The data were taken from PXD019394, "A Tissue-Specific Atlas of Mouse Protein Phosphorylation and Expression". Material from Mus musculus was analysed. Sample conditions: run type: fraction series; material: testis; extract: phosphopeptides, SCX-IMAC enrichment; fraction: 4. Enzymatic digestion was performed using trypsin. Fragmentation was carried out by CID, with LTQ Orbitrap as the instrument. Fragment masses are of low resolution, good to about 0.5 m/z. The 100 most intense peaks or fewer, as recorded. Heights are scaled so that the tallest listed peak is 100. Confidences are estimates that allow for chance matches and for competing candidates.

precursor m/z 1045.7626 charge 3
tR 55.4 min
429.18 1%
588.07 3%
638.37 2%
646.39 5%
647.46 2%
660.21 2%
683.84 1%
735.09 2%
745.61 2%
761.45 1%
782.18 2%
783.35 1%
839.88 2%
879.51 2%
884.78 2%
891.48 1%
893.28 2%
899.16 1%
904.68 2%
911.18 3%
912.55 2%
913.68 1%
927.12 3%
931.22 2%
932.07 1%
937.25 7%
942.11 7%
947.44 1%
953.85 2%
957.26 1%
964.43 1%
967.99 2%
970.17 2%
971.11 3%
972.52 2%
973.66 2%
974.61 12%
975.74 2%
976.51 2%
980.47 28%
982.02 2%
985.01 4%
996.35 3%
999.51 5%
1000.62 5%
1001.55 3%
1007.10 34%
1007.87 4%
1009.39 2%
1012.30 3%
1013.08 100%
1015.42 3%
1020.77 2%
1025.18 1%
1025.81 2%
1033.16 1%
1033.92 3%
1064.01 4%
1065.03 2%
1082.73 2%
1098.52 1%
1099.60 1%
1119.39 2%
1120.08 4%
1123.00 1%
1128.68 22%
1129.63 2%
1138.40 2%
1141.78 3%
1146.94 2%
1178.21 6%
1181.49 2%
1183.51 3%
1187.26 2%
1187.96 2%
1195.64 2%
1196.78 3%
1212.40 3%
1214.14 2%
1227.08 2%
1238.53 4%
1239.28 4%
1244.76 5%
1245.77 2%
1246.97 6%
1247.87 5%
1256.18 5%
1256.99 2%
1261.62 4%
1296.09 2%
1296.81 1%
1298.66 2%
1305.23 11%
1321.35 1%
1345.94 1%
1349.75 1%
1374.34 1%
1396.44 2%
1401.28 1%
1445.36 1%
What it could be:
* LDS(+79.97)MSS(+79.97)VEEDDYDTLTDIDSDKNVIR	60%
* LDS(+79.97)MS(+79.97)SVEEDDYDTLTDIDSDKNVIR	15%
* LDSMS(+79.97)S(+79.97)VEEDDYDTLTDIDSDKNVIR	15%
Protein match: SID1 transmembrane family member 2 (Sidt2, Q8CIF6)
Position in protein: 399-424
Precursor neutral mass: 3134.266 Da
Identified fragments (best match): 942.11: y16++ | 999.51: y17++ | 1064.01: y18++ | 1128.68: y19++ | 1178.21: y20++ | 1261.62: y21++ | 1305.23: y22++ | 1256.18: y22-H3PO4++ | 782.18: b7-H3PO4 | 911.18: b8-H3PO4 | 1013.08: prec-H3PO4+++ | 783.35: b7-H3PO4 isotope